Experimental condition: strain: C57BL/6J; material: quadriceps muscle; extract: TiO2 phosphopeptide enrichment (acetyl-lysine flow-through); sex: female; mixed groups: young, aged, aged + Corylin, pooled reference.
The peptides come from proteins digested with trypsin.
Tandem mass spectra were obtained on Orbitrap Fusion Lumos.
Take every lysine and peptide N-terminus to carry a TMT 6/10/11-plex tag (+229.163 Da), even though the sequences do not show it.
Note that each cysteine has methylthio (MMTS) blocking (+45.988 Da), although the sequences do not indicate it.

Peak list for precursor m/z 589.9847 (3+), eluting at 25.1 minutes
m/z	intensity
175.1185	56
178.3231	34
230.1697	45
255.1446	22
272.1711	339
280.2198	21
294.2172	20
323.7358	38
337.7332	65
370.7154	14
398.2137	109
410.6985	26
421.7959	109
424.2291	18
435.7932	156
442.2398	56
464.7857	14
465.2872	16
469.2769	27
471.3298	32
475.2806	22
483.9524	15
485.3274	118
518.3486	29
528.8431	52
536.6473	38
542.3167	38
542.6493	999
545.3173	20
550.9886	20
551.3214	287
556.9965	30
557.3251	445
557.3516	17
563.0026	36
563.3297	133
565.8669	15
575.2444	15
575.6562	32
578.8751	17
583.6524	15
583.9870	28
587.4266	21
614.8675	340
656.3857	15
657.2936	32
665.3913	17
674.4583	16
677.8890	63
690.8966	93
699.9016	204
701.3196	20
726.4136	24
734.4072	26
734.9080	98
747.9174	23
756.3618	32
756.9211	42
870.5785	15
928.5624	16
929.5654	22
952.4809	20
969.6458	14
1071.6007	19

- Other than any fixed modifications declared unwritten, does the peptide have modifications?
  Yes. What should be reported: phosphorylation on S10.

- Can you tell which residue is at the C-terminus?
  R = arginine.

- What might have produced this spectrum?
  KSPVVSGDTS(+79.97)PR [95%]

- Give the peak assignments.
  175.1185 [y1]; 230.1697 [intact tag]; 255.1446 [y2-NH3]; 272.1711 [y2]; 294.2172 [b1(2+)]; 337.7332 [b2(2+)]; 435.7932 [b4(2+)]; 442.2398 [y4-H3PO4]; 485.3274 [b5(2+)]; 528.8431 [b6(2+)]; 557.3251 [prec-H3PO4(3+)]; 557.3516 [b7(2+)]; 587.4266 [b1]; 614.8675 [b8(2+)]; 656.3857 [b9-H2O(2+)]; 665.3913 [b9(2+)]; 674.4583 [b2]; 699.9016 [b10-H3PO4(2+)]; 701.3196 [y7-H3PO4]; 870.5785 [b4]; 969.6458 [b5]

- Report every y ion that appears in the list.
  y1 and y2.

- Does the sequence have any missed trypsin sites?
  1, namely after K1.

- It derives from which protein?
  Microtubule-associated protein tau (Mapt, P10637), residues 687 to 698.